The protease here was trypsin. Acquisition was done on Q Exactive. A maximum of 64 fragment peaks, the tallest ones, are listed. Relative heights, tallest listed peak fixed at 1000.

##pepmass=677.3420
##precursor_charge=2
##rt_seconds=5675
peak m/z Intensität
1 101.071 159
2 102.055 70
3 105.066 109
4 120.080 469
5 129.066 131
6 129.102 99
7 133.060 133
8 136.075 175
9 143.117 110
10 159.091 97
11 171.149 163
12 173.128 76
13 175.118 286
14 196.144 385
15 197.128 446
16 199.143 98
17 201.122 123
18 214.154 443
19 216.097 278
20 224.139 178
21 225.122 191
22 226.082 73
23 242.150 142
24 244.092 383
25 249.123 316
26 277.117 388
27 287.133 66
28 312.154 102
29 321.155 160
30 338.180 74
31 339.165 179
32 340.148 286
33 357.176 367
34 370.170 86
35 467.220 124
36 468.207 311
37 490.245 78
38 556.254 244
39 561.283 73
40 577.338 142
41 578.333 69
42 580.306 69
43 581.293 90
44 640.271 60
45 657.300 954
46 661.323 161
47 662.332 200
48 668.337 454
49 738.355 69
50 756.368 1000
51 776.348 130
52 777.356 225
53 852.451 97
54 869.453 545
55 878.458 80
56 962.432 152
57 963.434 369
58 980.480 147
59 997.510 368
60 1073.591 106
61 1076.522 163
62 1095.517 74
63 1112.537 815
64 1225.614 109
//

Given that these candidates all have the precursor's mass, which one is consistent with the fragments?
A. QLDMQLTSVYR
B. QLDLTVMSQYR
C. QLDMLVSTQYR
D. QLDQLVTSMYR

The answer is D, QLDQLVTSMYR.

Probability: 99%
Peak annotations:
y1 175.118
y2 338.180
y4 556.254
y5 657.300
y6 756.368
y7 869.453
y8 997.510
y9 1112.537
y10 1225.614
b2 242.150
b3 357.176
y2-NH3 321.155
y5-NH3 640.271
y6-H2O 738.355
y6-NH3++ 370.170
y8-NH3 980.480
y9-NH3 1095.517
b2-H2O 224.139
b2-NH3 225.122
b3-H2O 339.165
b3-NH3 340.148
b4-H2O 467.220
b4-NH3 468.207
b5-H2O 580.306
b5-NH3 581.293
a1 101.071
a2 214.154
prec-H2O++ 668.337
int VT-CO 173.128
int VT 201.122
int DQ-CO 216.097
int DQ 244.092
imm(Y) 136.075